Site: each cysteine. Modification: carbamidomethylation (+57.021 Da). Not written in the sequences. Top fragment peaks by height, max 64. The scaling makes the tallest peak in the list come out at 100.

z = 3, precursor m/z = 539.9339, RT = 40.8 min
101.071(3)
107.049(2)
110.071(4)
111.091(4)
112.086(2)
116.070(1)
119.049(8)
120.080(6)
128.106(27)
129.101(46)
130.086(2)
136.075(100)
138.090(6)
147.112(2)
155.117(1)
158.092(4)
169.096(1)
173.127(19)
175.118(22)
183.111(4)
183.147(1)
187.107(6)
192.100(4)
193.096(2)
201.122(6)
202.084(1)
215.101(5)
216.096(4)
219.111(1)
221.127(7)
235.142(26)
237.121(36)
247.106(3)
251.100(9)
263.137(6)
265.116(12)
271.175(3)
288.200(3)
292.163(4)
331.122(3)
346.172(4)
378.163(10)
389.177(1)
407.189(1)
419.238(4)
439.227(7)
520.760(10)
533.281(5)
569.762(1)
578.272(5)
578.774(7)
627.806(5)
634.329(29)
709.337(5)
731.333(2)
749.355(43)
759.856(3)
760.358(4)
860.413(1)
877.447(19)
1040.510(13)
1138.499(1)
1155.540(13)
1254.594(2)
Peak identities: imm R-NH3 (112.086), imm Y (136.075), y1-NH3 (158.092), a2 (173.127), y1 (175.118), b2-H2O (183.111), int. VD-CO (187.107), b2 (201.122), int. VD (215.101), int. TN (216.096), int. YV-CO (235.142), int. TY-CO (237.121), int. TY-H2O (247.106), int. YV (263.137), int. TY (265.116), y2-NH3 (271.175), y2 (288.200), int. YK (292.163), int. DTN (331.122), b3-H2O (346.172), int. YVD (378.163), int. DYK (407.189), y3 (419.238), y7 2+ (439.227), y8 2+ (520.760), y4 (533.281), y9-NH3 2+ (569.762), b5 (578.272), y10 2+ (627.806), y5 (634.329), y11 2+ (709.337), y6 (749.355), y12 2+ (759.856), y12 2+ isotope (760.358), y7 (877.447), y8 (1040.510), y9 (1155.540), y10 (1254.594)
Call: VTYVDYKDTNMLR (0.99)
Formula: C71H112N18O23S | Theoretical neutral mass: 1616.7868 Da | Taxon: Streptomyces coelicolor | Precursor neutral mass: 1616.780 Da

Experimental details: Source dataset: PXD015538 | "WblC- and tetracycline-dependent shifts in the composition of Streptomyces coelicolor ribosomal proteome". Taxon: Streptomyces coelicolor A3(2). The study tests whether the antibiotic-responsive transcription factor WblC (WhiB7) changes the protein composition of ribosomes during tetracycline stress in Streptomyces coelicolor. 70S ribosome fractions from untreated wild type, tetracycline-treated wild type and tetracycline-treated ΔwblC cells were compared by label-free quantitative proteomics. The sample: strain: A3(2); material: 70S ribosome fraction; genotype: wblC deletion mutant; treatment: tetracycline; dose: 0.25 µg/ml; time: 2 h. Digestion: trypsin. Acquisition details: instrument Q Exactive, fragmentation HCD.